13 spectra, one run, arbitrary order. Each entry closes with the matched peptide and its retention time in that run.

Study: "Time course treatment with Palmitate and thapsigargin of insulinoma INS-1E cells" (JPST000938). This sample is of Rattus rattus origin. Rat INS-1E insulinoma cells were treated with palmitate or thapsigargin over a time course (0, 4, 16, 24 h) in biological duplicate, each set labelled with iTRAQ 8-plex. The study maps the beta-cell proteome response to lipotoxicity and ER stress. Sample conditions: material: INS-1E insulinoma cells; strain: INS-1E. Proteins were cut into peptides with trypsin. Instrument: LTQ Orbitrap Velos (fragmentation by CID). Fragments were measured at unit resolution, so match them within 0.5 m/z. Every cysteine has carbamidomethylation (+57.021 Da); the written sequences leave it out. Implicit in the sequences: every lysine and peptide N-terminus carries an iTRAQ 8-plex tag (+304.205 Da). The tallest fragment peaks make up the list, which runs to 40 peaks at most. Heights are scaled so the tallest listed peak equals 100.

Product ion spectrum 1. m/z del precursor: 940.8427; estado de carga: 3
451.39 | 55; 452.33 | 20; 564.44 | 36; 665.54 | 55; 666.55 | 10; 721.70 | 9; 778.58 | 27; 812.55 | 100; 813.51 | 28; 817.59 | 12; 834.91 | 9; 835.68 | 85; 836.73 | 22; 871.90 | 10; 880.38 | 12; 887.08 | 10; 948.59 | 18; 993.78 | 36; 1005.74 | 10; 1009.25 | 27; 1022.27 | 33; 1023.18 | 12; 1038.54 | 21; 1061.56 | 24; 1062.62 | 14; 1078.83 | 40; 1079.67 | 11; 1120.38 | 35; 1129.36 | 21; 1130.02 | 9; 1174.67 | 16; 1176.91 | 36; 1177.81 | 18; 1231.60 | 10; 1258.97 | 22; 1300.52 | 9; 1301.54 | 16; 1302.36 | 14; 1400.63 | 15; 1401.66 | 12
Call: FSCIPESM(ox)QPFDLLGITIK
Reliability: secure
Matched peaks:
- 812.55: b4
- 835.68: y5
- 451.39: y1
- 665.54: y3
- 1078.83: b16²⁺
- 993.78: b14²⁺
- 1176.91: y8
- 564.44: y2
- 1120.38: b17-H2O²⁺
- 1022.27: b15²⁺
- 813.51: b4+i
- 778.58: y4
- 1061.56: y16²⁺ or y7
- 836.73: y5+i
- 1129.36: b17²⁺
- 1038.54: b6
- 948.59: y6
- 1177.81: y8+i
- 1400.63: b9
- 1401.66: b9+i
- 880.38: b12²⁺
- 817.59: y5-H2O
- 666.55: y3+i
Elution time: 87.1 minutes

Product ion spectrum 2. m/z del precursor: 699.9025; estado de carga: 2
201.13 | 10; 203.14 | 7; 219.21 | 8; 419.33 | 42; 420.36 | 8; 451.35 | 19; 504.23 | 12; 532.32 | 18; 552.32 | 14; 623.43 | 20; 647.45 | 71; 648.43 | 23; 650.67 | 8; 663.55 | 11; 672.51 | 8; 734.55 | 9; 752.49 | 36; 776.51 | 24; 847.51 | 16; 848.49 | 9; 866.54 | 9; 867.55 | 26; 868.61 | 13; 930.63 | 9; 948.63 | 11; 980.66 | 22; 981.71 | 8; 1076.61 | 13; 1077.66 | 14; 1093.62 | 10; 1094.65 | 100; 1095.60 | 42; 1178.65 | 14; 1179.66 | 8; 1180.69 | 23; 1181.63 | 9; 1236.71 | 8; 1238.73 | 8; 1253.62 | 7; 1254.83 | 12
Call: NIDEATK
Reliability: secure
Matched peaks:
- 647.45: b3
- 419.33: b1
- 752.49: y4
- 867.55: y5
- 776.51: b4
- 648.43: b3+i
- 980.66: y6
- 623.43: y3
- 451.35: y1
- 532.32: b2
- 847.51: b5
- 552.32: y2
- 868.61: y5+i
- 948.63: b6
- 848.49: b5+i
- 930.63: b6-H2O
- 734.55: y4-H2O
- 981.71: y6+i
- 420.36: b1+i
Elution time: 15.8 minutes

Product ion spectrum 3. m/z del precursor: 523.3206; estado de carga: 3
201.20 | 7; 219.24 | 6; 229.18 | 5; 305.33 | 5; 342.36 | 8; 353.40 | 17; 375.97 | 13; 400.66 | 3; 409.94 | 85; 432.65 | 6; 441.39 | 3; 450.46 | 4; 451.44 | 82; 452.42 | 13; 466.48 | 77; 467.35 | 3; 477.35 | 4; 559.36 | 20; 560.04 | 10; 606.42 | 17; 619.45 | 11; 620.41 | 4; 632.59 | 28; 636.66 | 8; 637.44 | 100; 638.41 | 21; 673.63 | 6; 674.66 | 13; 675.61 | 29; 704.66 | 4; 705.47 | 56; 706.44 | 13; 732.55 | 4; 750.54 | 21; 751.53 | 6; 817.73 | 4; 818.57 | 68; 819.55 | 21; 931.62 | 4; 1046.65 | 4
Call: TAEVLLDAK
Reliability: secure
Matched peaks:
- 637.44: y3
- 409.94: b5²⁺
- 451.44: y1
- 466.48: b6²⁺
- 818.57: b5
- 705.47: b4
- 638.41: y3+i
- 819.55: b5+i
- 750.54: y4
- 559.36: b8²⁺
- 353.40: b4²⁺
- 606.42: b3
- 706.44: b4+i
- 375.97: y4²⁺
- 452.42: y1+i
- 619.45: y3-H2O
- 751.53: y4+i
- 732.55: y4-H2O
- 1046.65: b7
- 477.35: b2
- 931.62: b6
Elution time: 59.6 minutes

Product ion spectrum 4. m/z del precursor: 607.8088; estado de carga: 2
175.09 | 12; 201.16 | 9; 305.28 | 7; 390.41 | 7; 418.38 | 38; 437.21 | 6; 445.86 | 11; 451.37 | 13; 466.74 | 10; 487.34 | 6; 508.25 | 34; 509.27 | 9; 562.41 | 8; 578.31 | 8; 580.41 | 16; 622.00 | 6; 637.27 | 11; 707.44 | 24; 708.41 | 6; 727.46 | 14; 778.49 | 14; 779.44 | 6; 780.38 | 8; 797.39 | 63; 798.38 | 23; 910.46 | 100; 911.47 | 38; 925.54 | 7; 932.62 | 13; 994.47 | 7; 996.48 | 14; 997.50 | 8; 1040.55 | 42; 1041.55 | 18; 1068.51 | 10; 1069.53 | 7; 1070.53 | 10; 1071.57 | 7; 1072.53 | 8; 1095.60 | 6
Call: LCEAFDR
Reliability: secure
Matched peaks:
- 797.39: y6
- 1040.55: b6
- 418.38: b1
- 508.25: y4
- 707.44: b3
- 798.38: y6+i
- 1041.55: b6+i
- 778.49: b4
- 175.09: y1
- 637.27: y5
- 509.27: y4+i
- 780.38: y6-NH3
- 578.31: b2
- 390.41: a1
- 925.54: b5
- 437.21: y3
- 708.41: b3+i
Elution time: 55.2 minutes

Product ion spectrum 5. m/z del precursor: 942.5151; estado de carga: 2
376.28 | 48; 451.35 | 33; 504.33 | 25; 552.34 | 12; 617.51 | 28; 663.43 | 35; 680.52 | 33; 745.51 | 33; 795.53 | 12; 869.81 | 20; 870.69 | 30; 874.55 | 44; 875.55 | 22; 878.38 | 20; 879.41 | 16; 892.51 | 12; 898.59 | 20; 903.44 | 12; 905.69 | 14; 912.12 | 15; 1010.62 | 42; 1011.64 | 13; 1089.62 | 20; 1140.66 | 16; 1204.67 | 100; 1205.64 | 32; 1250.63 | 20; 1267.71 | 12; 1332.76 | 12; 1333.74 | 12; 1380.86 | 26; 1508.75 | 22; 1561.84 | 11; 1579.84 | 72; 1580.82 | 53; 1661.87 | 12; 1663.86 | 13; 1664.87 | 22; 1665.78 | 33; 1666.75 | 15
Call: AQLQESQDQTK
Reliability: secure
Matched peaks:
- 1204.67: b8
- 376.28: b1
- 874.55: b5
- 1010.62: y6
- 663.43: y3-NH3
- 680.52: y3
- 745.51: b4
- 451.35: y1
- 1205.64: b8+i
- 617.51: b3
- 1380.86: y9
- 504.33: b2
- 875.55: b5+i
- 1508.75: y10
- 1250.63: y8-NH3
- 1089.62: b7
- 1011.64: y6+i
- 1332.76: b9
- 1333.74: b9+i
- 1267.71: y8
- 552.34: y2
- 795.53: y4
Elution time: 15.0 minutes

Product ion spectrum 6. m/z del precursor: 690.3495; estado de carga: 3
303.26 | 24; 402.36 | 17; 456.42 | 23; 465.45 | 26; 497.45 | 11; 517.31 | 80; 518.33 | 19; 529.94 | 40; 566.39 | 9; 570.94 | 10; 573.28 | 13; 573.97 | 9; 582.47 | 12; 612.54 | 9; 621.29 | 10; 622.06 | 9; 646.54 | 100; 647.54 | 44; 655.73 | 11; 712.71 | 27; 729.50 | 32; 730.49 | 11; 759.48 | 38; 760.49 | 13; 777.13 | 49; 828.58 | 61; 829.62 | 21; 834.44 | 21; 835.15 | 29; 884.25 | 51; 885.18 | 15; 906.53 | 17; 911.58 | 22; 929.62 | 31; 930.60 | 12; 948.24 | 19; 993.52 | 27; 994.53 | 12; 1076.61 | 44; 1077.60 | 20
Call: GFGYVTFSM(ox)LEDVQR
Reliability: secure
Matched peaks:
- 646.54: y5
- 517.31: y4
- 828.58: b5
- 884.25: b13²⁺
- 777.13: b11²⁺
- 647.54: y5+i
- 1076.61: b7
- 529.94: b7-H2O²⁺
- 759.48: y6
- 729.50: b4
- 929.62: b6
- 993.52: y8
- 712.71: b10²⁺
- 465.45: b6²⁺
- 303.26: y2
- 911.58: b6-H2O
- 829.62: b5+i
- 834.44: b12²⁺
- 1077.60: b7+i
- 518.33: y4+i
- 948.24: b14²⁺
- 906.53: y7
- 402.36: y3
- 760.49: y6+i
- 582.47: b8²⁺
- 930.60: b6+i
- 994.53: y8+i
- 730.49: b4+i
- 497.45: y8²⁺
- 570.94: y9²⁺
- 621.29: y10²⁺
- 612.54: y10-H2O²⁺
- 566.39: b3
Elution time: 74.8 minutes

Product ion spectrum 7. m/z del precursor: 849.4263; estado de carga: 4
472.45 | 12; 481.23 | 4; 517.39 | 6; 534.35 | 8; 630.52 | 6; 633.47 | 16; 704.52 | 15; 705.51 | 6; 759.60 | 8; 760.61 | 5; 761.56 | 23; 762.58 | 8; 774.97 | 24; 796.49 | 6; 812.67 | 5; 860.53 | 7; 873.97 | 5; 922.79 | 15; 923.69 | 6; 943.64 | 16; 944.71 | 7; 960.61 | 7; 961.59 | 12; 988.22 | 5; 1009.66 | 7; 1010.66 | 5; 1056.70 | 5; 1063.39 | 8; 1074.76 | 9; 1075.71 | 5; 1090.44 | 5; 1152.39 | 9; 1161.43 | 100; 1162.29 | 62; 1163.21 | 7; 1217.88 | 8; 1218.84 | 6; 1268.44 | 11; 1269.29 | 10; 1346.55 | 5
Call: DNVAGVTLPVFEHYHEGTDSYELTGLAR
Reliability: secure
Matched peaks:
- 1161.43: y20²⁺
- 774.97: y14²⁺
- 761.56: b5
- 943.64: b7-H2O
- 633.47: b3
- 704.52: b4
- 922.79: b22³⁺ or y8
- 961.59: b7
- 1268.44: y22²⁺
- 1152.39: y20-H2O²⁺
- 1074.76: b8
- 1063.39: y18²⁺
- 534.35: b2
- 762.58: b5+i
- 759.60: y7
- 1217.88: y21²⁺
- 1009.66: y9
- 860.53: b6
- 630.52: y6
- 705.51: b4+i
- 1056.70: b8-H2O
- 760.61: y7+i
- 1075.71: b8+i
- 1346.55: y24²⁺
- 1010.66: y9+i
Elution time: 73.3 minutes

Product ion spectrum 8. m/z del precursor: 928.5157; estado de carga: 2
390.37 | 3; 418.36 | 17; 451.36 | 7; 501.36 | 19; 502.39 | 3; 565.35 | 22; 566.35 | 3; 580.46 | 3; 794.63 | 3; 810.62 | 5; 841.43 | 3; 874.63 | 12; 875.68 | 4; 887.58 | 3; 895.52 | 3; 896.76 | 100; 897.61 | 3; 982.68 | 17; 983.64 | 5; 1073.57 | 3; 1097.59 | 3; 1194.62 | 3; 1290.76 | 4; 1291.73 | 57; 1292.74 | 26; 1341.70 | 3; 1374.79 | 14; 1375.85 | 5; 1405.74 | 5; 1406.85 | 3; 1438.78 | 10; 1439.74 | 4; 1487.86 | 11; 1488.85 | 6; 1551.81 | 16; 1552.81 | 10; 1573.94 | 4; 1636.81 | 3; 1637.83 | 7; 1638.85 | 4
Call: LM(ox)PPDSTTIEK
Reliability: secure
Matched peaks:
- 1291.73: y9
- 1292.74: y9+i
- 565.35: b2
- 418.36: b1
- 982.68: y6
- 874.63: b5
- 1438.78: y10
- 451.36: y1
- 983.64: y6+i
- 1405.74: b10
- 1439.74: y10+i
- 875.68: b5+i
- 1194.62: y8
- 566.35: b2+i
- 895.52: y5
- 1097.59: y7
- 390.37: a1
- 1406.85: b10+i
- 794.63: y4
- 580.46: y2
Elution time: 51.3 minutes

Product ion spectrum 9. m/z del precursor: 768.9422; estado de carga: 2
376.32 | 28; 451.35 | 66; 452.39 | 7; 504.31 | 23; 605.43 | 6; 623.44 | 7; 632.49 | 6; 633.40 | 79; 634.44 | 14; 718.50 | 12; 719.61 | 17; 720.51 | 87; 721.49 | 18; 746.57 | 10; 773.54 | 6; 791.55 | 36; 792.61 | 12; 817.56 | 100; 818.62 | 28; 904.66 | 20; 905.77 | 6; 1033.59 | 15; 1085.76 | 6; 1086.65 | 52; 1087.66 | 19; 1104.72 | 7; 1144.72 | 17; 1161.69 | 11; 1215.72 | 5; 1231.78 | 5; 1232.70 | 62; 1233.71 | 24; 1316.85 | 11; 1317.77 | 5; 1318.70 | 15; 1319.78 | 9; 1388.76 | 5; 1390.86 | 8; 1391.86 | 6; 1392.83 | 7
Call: AQEIAPGDK
Reliability: secure
Matched peaks:
- 817.56: b5
- 720.51: y4
- 633.40: b3
- 451.35: y1
- 1086.65: b8
- 791.55: y5
- 376.32: b1
- 818.62: b5+i
- 504.31: b2
- 904.66: y6
- 1087.66: b8+i
- 721.49: y4+i
- 1144.72: y8-NH3
- 1033.59: y7
- 634.44: b3+i
- 718.50: a4
- 792.61: y5+i
- 1161.69: y8
- 746.57: b4
- 452.39: y1+i
- 623.44: y3
- 773.54: y5-H2O
- 905.77: y6+i
Elution time: 26.7 minutes

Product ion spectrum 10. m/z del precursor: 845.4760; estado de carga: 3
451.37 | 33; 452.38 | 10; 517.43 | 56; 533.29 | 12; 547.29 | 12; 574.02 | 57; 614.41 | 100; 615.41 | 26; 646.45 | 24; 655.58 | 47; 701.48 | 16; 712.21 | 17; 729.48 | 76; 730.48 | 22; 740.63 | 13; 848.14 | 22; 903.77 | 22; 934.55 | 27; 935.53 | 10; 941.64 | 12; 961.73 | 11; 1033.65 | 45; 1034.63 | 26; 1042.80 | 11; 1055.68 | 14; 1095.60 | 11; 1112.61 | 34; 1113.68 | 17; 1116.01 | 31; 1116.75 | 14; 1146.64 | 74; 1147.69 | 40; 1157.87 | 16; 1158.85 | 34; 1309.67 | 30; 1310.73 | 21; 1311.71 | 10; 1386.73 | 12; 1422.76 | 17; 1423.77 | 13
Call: EVICQVLYLGNVIDYK
Reliability: secure
Matched peaks:
- 614.41: y2
- 729.48: y3
- 1146.64: b7
- 574.02: b7²⁺
- 517.43: b6²⁺
- 655.58: b8²⁺
- 1033.65: b6 or b15-H2O²⁺
- 1147.69: b7+i
- 1112.61: y7
- 451.37: y1
- 1309.67: b8
- 934.55: b5
- 615.41: y2+i
- 646.45: b3
- 903.77: b13²⁺
- 730.48: y3+i
- 1310.73: b8+i
- 1422.76: b9
- 712.21: b9²⁺
- 1113.68: y7+i
- 1055.68: y6
- 1423.77: b9+i
- 740.63: b10²⁺
- 533.29: b2
- 941.64: y5
- 1095.60: y7-NH3
- 1042.80: b15²⁺ or y15-NH3²⁺
- 452.38: y1+i
- 935.53: b5+i
Elution time: 86.5 minutes

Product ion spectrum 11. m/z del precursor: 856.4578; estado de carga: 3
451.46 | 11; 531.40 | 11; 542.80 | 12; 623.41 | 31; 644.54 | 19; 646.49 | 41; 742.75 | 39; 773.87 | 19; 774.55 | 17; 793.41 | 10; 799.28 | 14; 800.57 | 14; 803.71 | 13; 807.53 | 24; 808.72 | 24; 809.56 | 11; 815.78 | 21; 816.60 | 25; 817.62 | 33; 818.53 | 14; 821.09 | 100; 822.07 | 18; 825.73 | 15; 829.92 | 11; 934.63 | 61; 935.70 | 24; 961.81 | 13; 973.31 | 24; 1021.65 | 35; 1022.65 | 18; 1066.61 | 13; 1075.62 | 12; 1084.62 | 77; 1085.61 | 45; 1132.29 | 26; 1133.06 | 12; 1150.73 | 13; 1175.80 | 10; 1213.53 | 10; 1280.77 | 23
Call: LLDEGHDPVHESPVDTAK
Reliability: secure
Matched peaks:
- 1084.62: b7
- 934.63: y6
- 1085.61: b7+i
- 646.49: b3
- 742.75: y11²⁺
- 1021.65: y7
- 817.62: b12²⁺
- 623.41: y3
- 935.70: y6+i
- 973.31: b15²⁺
- 1280.77: b9
- 773.87: b11²⁺
- 644.54: y9²⁺
- 1022.65: y7+i
- 1066.61: b7-H2O or y17-H2O²⁺
- 961.81: y15²⁺
- 1150.73: y8
- 542.80: b7²⁺
- 1075.62: y17²⁺
- 451.46: y1
- 531.40: b2
Elution time: 52.2 minutes

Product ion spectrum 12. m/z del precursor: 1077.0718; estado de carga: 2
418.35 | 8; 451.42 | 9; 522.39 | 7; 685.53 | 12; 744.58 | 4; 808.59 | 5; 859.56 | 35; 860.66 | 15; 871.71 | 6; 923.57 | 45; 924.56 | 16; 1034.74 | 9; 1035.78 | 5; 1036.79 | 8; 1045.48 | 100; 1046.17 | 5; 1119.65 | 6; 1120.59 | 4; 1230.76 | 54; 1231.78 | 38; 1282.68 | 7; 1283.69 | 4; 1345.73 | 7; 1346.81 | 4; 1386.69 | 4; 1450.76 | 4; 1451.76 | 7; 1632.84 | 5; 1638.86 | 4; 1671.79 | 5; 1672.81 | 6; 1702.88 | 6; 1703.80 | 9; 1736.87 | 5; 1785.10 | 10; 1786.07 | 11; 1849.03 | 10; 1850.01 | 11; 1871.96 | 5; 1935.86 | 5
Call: LM(ox)NEDPVYSVYAK
Reliability: secure
Matched peaks:
- 1230.76: y8
- 923.57: b5
- 1231.78: y8+i
- 859.56: y12-H2O²⁺
- 924.56: b5+i
- 685.53: y3
- 451.42: y1
- 1034.74: y6
- 418.35: b1
- 522.39: y2
- 1282.68: b8
- 1345.73: y9
- 1451.76: b10-NH3
- 871.71: y5
- 1119.65: b7
- 1702.88: b12
- 808.59: b4
- 1035.78: y6+i
- 1450.76: b10-H2O
- 1283.69: b8+i
- 1346.81: y9+i
- 1120.59: b7+i
Elution time: 61.1 minutes

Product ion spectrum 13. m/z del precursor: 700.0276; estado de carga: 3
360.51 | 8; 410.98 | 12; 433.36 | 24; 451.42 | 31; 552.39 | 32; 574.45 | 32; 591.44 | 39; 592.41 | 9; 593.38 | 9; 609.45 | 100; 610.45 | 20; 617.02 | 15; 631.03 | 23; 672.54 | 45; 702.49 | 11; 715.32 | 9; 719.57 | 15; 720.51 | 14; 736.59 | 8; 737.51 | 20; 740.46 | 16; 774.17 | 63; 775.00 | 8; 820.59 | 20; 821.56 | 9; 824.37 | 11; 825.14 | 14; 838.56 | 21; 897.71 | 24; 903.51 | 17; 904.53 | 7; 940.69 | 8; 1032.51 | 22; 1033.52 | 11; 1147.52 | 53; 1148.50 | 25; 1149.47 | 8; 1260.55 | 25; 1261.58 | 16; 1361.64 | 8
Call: QCFYEDITQGTK
Reliability: secure
Matched peaks:
- 609.45: y3
- 774.17: b10²⁺
- 1147.52: b6
- 672.54: b8-H2O²⁺
- 591.44: y3-H2O
- 552.39: y2
- 574.45: b6²⁺
- 451.42: y1
- 1148.50: b6+i
- 1260.55: b7
- 433.36: b1
- 631.03: b7²⁺
- 1032.51: b5
- 838.56: y5
- 737.51: y4
- 610.45: y3+i
- 820.59: y5-H2O
- 903.51: b4
- 1261.58: b7+i
- 740.46: b3
- 719.57: y4-H2O
- 824.37: b11²⁺ or y11-H2O²⁺
- 1033.52: b5+i
- 1361.64: b8
- 736.59: b9-H2O²⁺
- 904.53: b4+i
Elution time: 63.0 minutes